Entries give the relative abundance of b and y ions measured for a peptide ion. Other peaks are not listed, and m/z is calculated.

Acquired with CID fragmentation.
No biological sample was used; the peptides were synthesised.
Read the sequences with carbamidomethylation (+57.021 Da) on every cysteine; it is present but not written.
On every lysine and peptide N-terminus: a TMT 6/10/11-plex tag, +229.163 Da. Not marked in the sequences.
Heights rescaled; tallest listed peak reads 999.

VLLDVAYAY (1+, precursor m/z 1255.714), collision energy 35
442.323 ... 70 b2
555.407 ... 100 b3
670.434 ... 679 b4
769.502 ... 460 b5
840.539 ... 819 b6
1003.603 ... 919 b7
1074.640 ... 999 b8

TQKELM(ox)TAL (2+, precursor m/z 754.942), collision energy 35
331.218 ... 30 b1
459.276 ... 70 b2
473.292 ... 210 b4(2+)
529.834 ... 320 b5(2+)
603.352 ... 340 b6(2+)
653.876 ... 480 b7(2+)
689.394 ... 999 b8(2+)
816.534 ... 30 b3
945.577 ... 80 b4
1050.607 ... 40 y7
1058.661 ... 90 b5
1178.665 ... 40 y8
1205.696 ... 20 b6

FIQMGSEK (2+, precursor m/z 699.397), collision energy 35
376.276 ... 589 y1
377.239 ... 989 b1
490.323 ... 749 b2
505.318 ... 150 y2
592.350 ... 220 y3
618.381 ... 909 b3
649.372 ... 999 y4
749.422 ... 450 b4
780.412 ... 819 y5
806.443 ... 170 b5
893.475 ... 150 b6
908.471 ... 749 y6
1021.555 ... 839 y7
1022.518 ... 669 b7

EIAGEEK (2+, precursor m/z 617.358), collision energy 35
359.213 ... 340 b1
376.276 ... 470 y1
381.713 ... 20 y5(2+)
438.255 ... 20 y6(2+)
472.297 ... 410 b2
505.318 ... 220 y2
543.334 ... 190 b3
600.355 ... 999 b4
634.361 ... 40 y3
691.382 ... 290 y4
729.398 ... 170 b5
762.419 ... 320 y5
858.441 ... 160 b6
875.504 ... 320 y6

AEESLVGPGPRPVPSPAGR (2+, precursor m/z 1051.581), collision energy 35
301.207 ... 23 b1
400.230 ... 70 y4
430.250 ... 116 b2
487.262 ... 23 y5
559.292 ... 256 b3
584.315 ... 186 y6
622.847 ... 46 y13(2+)
646.325 ... 209 b4
672.381 ... 46 y14(2+)
728.923 ... 70 y15(2+)
759.409 ... 418 b5
772.439 ... 929 y16(2+)
780.436 ... 325 y8
836.960 ... 999 y17(2+)
851.970 ... 46 b15(2+)
858.477 ... 534 b6
900.496 ... 93 b16(2+)
901.481 ... 93 y18(2+)
915.498 ... 302 b7
936.537 ... 163 y9
964.526 ... 534 b18(2+)
1012.551 ... 163 b8
1033.590 ... 883 y10
1069.573 ... 93 b9
1090.612 ... 46 y11
1166.625 ... 23 b10
1187.664 ... 139 y12
1244.686 ... 139 y13
1322.727 ... 186 b11
1343.754 ... 23 y14
1456.838 ... 23 y15
1518.848 ... 163 b13
1543.870 ... 70 y16
1672.913 ... 46 y17
1702.932 ... 46 b15
1928.044 ... 163 b18

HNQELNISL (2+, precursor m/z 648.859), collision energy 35
332.218 ... 10 y3
367.229 ... 10 b1
369.690 ... 40 b4(2+)
426.232 ... 80 b5(2+)
446.261 ... 10 y4
483.254 ... 999 b6(2+)
539.796 ... 999 b7(2+)
559.345 ... 10 y5
583.312 ... 210 b8(2+)
609.331 ... 20 b3
738.373 ... 50 b4
851.457 ... 110 b5
965.500 ... 80 b6
1078.584 ... 30 b7

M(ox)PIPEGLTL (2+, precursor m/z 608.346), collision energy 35
233.150 ... 363 y2
377.206 ... 61 b1
587.342 ... 999 b3
629.350 ... 817 y6
813.438 ... 91 b5
839.487 ... 61 y8
870.459 ... 151 b6
983.543 ... 938 b7

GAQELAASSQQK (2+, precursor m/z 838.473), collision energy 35
287.192 ... 90 b1
358.229 ... 140 b2
376.276 ... 260 y1
486.287 ... 290 b3
504.334 ... 220 y2
615.330 ... 809 b4
632.393 ... 160 y3
659.862 ... 10 y10(2+)
695.380 ... 10 y11(2+)
719.425 ... 350 y4
728.414 ... 689 b5
799.451 ... 739 b6
806.457 ... 999 y5
870.488 ... 480 b7
877.494 ... 649 y6
948.531 ... 679 y7
957.520 ... 240 b8
1044.552 ... 100 b9
1061.615 ... 619 y8
1172.611 ... 170 b10
1190.658 ... 230 y9
1300.669 ... 190 b11
1318.716 ... 260 y10
1389.754 ... 80 y11